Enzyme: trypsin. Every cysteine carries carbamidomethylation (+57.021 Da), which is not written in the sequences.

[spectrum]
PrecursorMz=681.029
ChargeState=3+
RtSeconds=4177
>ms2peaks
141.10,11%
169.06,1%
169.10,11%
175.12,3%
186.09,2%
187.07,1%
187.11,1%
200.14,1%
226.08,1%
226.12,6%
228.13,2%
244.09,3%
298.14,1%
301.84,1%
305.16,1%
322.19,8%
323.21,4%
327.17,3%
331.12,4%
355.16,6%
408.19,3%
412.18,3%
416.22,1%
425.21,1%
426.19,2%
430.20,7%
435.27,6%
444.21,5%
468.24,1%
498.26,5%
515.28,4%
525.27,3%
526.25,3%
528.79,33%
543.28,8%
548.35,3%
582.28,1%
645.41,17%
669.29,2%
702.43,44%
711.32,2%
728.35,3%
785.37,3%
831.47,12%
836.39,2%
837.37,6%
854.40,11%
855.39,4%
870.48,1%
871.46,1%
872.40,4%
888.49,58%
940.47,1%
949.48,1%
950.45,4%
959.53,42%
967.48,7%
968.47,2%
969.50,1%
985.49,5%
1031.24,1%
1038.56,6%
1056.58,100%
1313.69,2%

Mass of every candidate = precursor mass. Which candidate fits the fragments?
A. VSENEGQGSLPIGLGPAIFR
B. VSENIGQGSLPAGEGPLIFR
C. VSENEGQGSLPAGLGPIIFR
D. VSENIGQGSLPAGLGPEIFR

B - VSENIGQGSLPAGEGPLIFR.

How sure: confident, 99%
Identified fragments:
* 175.12 = y1
* 322.19 = y2
* 435.27 = y3
* 548.35 = y4
* 645.41 = y5
* 323.21 = y5 2+
* 702.43 = y6
* 831.47 = y7
* 888.49 = y8
* 959.53 = y9
* 1056.58 = y10
* 528.79 = y10 2+
* 187.11 = b2
* 430.20 = b4
* 543.28 = b5
* 728.35 = b7
* 785.37 = b8
* 872.40 = b9
* 985.49 = b10
* 305.16 = y2-NH3
* 870.48 = y8-H2O
* 871.46 = y8-NH3
* 1038.56 = y10-H2O
* 169.10 = b2-H2O
* 298.14 = b3-H2O
* 412.18 = b4-H2O
* 525.27 = b5-H2O
* 526.25 = b5-NH3
* 582.28 = b6-H2O
* 711.32 = b7-NH3
* 854.40 = b9-H2O
* 855.39 = b9-NH3
* 967.48 = b10-H2O
* 968.47 = b10-NH3
* 515.28 = a5
* 169.06 = int GE-H2O
* 186.09 = int GQ
* 187.07 = int GE
* 200.14 = int NI-CO
* 226.08 = int EN-H2O
* 226.12 = int PAG
* 228.13 = int NI
* 244.09 = int EN
* 331.12 = int SEN
* 355.16 = int PAGE
* 444.21 = int SENI